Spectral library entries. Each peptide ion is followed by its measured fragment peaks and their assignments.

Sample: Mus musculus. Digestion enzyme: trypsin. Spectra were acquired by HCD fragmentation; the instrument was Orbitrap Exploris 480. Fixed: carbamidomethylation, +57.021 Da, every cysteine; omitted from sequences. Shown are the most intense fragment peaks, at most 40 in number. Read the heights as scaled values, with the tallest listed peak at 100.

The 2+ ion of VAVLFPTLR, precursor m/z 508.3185
110.071: 30, 120.081: 100 <imm. F>,
129.102: 44, 130.086: 8,
136.075: 17, 143.118: 41 <a2>,
147.113: 13, 158.092: 9 <y1-NH3>,
159.092: 8, 167.081: 12,
171.113: 75 <b2>, 175.088: 12,
175.119: 61 <y1>, 185.165: 19 <int VL-CO>,
201.124: 9, 213.159: 14 <int VL>,
219.149: 29, 225.160: 10,
235.107: 9, 240.097: 8,
247.144: 10, 261.158: 7 <int LF>,
262.085: 8, 270.181: 26 <b3>,
271.179: 6 <y2-NH3>, 297.119: 21,
306.159: 12, 334.154: 9,
344.171: 12, 368.192: 23,
396.190: 8, 410.171: 8,
469.276: 17 <y4-NH3>, 486.303: 67 <y4>,
491.239: 7, 616.345: 7 <y5-NH3>,
633.371: 78 <y5>, 746.455: 69 <y6>,
845.524: 30 <y7>, 916.562: 14 <y8>
Certainty: 99%

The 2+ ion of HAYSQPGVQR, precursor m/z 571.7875
110.071: 99 <imm. H>, 129.102: 100,
130.086: 16, 136.075: 10 <imm. Y>,
147.113: 22, 155.118: 14,
175.071: 9, 175.119: 29 <y1>,
181.108: 36 <a2>, 209.103: 61 <b2>,
219.116: 27, 225.098: 10,
226.155: 14, 239.150: 17,
240.133: 18, 258.144: 20,
276.156: 13, 300.083: 9,
301.129: 11, 318.093: 10,
354.155: 21 <b3-H2O>, 361.701: 8,
375.206: 9, 488.285: 13,
496.299: 13, 539.293: 14 <y5-NH3>,
556.321: 27 <y5>, 562.791: 18,
591.262: 12, 625.344: 13,
712.374: 15, 719.357: 9,
722.394: 47, 725.837: 9,
771.411: 31 <y7>, 816.419: 11,
882.413: 8, 885.456: 25,
934.473: 79 <y8>, 1005.510: 47 <y9>
Certainty: 99%